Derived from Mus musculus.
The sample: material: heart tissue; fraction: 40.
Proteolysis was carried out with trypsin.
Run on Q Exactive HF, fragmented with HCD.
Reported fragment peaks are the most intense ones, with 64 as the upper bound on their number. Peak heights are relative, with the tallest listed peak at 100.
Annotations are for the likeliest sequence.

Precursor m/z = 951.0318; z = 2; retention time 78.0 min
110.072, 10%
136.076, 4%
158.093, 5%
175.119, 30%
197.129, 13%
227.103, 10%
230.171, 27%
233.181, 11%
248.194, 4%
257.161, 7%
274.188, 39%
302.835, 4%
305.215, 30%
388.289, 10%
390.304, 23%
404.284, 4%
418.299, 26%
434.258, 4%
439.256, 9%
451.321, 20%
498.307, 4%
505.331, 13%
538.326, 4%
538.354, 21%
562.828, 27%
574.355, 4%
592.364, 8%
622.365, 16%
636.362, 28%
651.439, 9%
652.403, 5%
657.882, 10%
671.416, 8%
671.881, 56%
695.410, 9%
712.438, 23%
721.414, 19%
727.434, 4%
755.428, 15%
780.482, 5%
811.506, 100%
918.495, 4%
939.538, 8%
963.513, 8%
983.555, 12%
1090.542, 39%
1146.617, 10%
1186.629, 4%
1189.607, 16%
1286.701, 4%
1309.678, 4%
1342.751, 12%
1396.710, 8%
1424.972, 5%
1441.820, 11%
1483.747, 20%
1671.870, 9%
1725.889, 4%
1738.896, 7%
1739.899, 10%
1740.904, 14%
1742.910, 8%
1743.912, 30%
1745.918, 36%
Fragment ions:
- 175.119: y1
- 274.188: y2
- 712.438: y6
- 811.506: y7
- 983.555: y9
- 1146.617: y10
- 1309.678: y11
- 1396.710: y12
- 1483.747: y13
- 418.299: b1
- 505.331: b2
- 592.364: b3
- 755.428: b4
- 918.495: b5
- 1090.542: b7
- 1189.607: b8
- 158.093: y1-NH3
- 257.161: y2-NH3
- 498.307: y4-H2O
- 695.410: y6-NH3
- 574.355: b3-H2O
- 390.304: a1
- 727.434: a4
- 197.129: int. VP
- 439.256: int. PVIE
- 538.326: int. PVIEV
- 136.076: imm Y
- 305.215: intact tag
Leading candidate: [TMTpro]-LSSYYGDVPVIEVR - 90%
Modifications: a TMTpro tag on the N-terminus
Theoretical neutral mass: 1900.0267 Da
Intensity explained: 50%
Species: Mus musculus
Precursor neutral mass: 1900.049 Da
Order not shown by the fragments: G6-D7, P9-E12